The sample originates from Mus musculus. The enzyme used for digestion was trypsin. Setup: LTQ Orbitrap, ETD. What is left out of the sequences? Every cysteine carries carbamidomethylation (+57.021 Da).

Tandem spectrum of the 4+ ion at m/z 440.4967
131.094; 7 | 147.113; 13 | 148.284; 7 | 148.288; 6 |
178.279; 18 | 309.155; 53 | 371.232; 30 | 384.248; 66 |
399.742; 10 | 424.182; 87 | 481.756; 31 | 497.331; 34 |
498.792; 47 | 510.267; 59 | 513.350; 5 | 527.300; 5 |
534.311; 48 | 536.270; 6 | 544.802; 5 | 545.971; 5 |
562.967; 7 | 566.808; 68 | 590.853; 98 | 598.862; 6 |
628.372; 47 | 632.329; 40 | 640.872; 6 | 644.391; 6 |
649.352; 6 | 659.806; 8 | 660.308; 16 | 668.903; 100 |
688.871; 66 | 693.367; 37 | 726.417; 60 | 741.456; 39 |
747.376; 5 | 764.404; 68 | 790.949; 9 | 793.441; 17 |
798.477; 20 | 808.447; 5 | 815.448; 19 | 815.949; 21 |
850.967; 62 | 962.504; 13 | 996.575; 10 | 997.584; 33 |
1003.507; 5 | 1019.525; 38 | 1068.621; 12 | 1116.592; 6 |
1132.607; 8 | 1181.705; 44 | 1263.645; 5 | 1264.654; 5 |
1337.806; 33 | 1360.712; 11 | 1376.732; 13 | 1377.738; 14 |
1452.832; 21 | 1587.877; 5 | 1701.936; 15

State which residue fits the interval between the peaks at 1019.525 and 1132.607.
The gap is 113.082, which matches leucine or isoleucine (L/I), residue mass 113.084.

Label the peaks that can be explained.
y_1 147.113
y_4 513.350
y_5 644.391
z_1 131.094
z_3 384.248
z_4 497.331
z_5 628.372
z_6 741.456
z_6++ 371.232
z_7 798.477
z_7++ 399.742
z_9 996.575
z_9++ 498.792
z_10++ 534.311
z_11++ 590.853
z_12++ 668.903
z_13++ 726.417
z_14+++ 527.300
c_2 309.155
c_3 424.182
c_5 693.367
c_6 764.404
c_8 962.504
c_8++ 481.756
c_9 1019.525
c_9++ 510.267
c_10 1132.607
c_10++ 566.808
c_11 1263.645
c_11++ 632.329
c_12 1376.732
c_12++ 688.871
c_14++ 815.448
z_9+H 997.584
z_10+H 1068.621
z_11+H 1181.705
z_12+H 1337.806
z_13+H 1452.832
c_14++ isotope 815.949
c_11 isotope 1264.654
c_12 isotope 1377.738

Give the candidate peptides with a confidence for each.
YQDRLATPGLMIRPK
Confidence: very high
Runners-up: n/a

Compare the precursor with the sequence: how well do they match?
The theoretical value, m/z 440.4975, yields a relative error of -1.9 ppm.